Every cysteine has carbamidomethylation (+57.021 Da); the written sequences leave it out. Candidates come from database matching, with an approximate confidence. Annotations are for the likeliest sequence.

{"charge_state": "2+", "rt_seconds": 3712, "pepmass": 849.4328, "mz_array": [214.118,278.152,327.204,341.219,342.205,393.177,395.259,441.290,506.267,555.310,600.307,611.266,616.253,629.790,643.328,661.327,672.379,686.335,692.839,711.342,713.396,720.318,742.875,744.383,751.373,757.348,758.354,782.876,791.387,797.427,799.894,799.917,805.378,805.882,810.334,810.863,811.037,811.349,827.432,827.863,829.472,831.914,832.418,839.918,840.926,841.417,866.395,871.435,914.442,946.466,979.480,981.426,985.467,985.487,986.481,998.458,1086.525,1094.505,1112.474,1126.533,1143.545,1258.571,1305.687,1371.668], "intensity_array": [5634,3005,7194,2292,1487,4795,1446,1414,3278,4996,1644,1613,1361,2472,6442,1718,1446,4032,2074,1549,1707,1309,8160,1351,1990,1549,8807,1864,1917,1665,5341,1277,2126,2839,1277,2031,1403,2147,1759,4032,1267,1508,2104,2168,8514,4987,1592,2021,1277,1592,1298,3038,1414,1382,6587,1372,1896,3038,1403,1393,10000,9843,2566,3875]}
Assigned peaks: y(10) = 1143.545 | y(11) = 1258.571 | y(6) = 758.354 | precursor-NH3++ = 840.926 | y(13)++ = 742.875 | b(3) = 327.204 | y(5) = 643.328 | b(2) = 214.118 | y(14)++ = 799.894 | b(5) = 555.310 | y(3) = 393.177 | y(12)++ = 686.335 | y(12) = 1371.668 | y(4) = 506.267 | y(2) = 278.152 | b(12) = 1305.687 | y(11)++ = 629.790 | int. NLL = 341.219 | y(7) = 871.435 | y(14)-NH3++ = 791.387 | y(9) = 1086.525 | b(8) = 827.432 | b(7) = 713.396 | int. LLD = 342.205 | y(10)-NH3 = 1126.533 | y(8) = 985.487
Sequences that fit:
* VNLLDGTNIDHIDMK - firm
PTMs: none; Molecular formula: C72H120N20O25S; Calculated monoisotopic mass: 1696.8454 Da; Precursor error: +3.3 ppm; Bond coverage: 13 of 14; Measured neutral mass: 1696.851 Da

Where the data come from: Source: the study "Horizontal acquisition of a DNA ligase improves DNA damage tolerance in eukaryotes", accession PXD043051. Species of origin: Adineta vaga. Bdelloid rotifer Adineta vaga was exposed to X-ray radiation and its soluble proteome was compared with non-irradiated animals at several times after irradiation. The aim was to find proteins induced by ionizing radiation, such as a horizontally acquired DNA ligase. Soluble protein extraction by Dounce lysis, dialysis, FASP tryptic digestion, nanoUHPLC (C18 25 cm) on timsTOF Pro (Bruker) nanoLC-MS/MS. Sample conditions: material: whole animal soluble protein extract. Digest: trypsin. These spectra were measured on timsTOF Pro.